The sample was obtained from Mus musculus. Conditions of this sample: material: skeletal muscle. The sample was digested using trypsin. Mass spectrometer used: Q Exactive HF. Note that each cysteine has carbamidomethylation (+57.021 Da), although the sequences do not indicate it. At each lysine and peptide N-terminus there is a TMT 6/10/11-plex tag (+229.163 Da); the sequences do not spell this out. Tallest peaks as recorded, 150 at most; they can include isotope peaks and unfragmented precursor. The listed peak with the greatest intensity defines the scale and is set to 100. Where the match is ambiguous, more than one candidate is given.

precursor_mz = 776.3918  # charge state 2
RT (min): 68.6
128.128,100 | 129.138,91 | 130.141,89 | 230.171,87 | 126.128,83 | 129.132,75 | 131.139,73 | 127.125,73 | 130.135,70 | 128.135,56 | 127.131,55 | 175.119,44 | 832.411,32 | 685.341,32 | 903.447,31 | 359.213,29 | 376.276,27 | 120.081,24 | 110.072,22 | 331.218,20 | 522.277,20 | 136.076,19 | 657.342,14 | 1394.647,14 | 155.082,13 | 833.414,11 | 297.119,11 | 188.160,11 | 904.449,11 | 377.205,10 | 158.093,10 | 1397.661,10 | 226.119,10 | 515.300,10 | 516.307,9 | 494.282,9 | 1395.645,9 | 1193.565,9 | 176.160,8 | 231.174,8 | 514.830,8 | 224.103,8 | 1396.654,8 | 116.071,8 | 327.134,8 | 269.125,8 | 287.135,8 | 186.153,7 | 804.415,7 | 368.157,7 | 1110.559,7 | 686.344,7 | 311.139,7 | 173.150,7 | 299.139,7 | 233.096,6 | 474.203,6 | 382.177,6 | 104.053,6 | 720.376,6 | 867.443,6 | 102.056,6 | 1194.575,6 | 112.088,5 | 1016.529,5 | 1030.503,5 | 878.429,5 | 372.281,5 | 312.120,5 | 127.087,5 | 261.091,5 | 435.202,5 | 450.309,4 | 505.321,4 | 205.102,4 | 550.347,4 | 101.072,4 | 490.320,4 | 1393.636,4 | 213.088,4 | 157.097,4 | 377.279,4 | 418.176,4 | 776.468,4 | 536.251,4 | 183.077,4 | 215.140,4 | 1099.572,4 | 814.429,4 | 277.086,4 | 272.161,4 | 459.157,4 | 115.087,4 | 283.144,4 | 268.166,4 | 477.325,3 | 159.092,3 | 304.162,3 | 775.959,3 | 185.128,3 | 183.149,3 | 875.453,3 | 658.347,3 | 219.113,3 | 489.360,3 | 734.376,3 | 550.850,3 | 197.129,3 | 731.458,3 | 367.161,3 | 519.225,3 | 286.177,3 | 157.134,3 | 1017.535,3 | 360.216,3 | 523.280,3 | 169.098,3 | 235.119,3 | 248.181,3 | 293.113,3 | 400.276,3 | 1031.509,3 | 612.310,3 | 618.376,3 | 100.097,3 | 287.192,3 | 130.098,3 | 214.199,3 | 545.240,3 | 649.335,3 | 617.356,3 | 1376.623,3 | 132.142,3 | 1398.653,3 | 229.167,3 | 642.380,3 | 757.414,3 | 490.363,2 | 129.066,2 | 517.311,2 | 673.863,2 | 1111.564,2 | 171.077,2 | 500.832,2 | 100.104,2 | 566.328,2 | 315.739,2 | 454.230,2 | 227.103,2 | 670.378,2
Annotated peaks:
175.12 → y1
304.16 → y2
435.20 → y3
536.25 → y4
649.34 → y5
720.38 → y6
867.44 → y7
1030.50 → y8
1193.57 → y9
359.21 → b1
522.28 → b2
685.34 → b3
832.41 → b4
903.45 → b5
1016.53 → b6
158.09 → y1-17
287.14 → y2-17
418.18 → y3-17
519.23 → y4-17
1099.57 → b7-18
331.22 → a1
494.28 → a2
657.34 → a3
804.42 → a4
875.45 → a5
157.13 → internal AI-28
185.13 → internal AI
197.13 → internal IT-18
205.10 → internal TM-28
215.14 → internal IT
219.11 → internal FA
233.10 → internal TM
261.09 → internal ME
268.17 → internal AIT-18
283.14 → internal YF-28
286.18 → internal AIT
299.14 → internal YY-28
311.14 → internal YF
327.13 → internal YY
382.18 → internal YFA
474.20 → internal YYF
545.24 → internal YYFA
102.06 → E immonium
104.05 → M immonium
112.09 → R-17 immonium
120.08 → F immonium
136.08 → Y immonium
230.17 → tag ion
126.13 → reporter ion
127.13 → reporter ion
127.13 → reporter ion
128.13 → reporter ion
128.14 → reporter ion
129.13 → reporter ion
129.14 → reporter ion
130.14 → reporter ion
130.14 → reporter ion
131.14 → reporter ion
132.14 → reporter ion iso1
231.17 → tag ion iso1
360.22 → b1 iso1
523.28 → b2 iso1
658.35 → a3 iso1
686.34 → b3 iso1
833.41 → b4 iso1
904.45 → b5 iso1
1017.54 → b6 iso1
1031.51 → y8 iso1
1194.58 → y9 iso1
Hits:
  EYYFAITMER (prob. 99%)
Mods: only the fixed ones
Formula: C69[13C]4H107N14[15N]O20S
Theoretical neutral mass: 1550.7642 Da
Mass error: +3.1 ppm
Protein match: Succinate--CoA ligase [ADP-forming] subunit beta, mitochondrial (Sucla2, Q9Z2I9)
Measured neutral mass: 1550.769 Da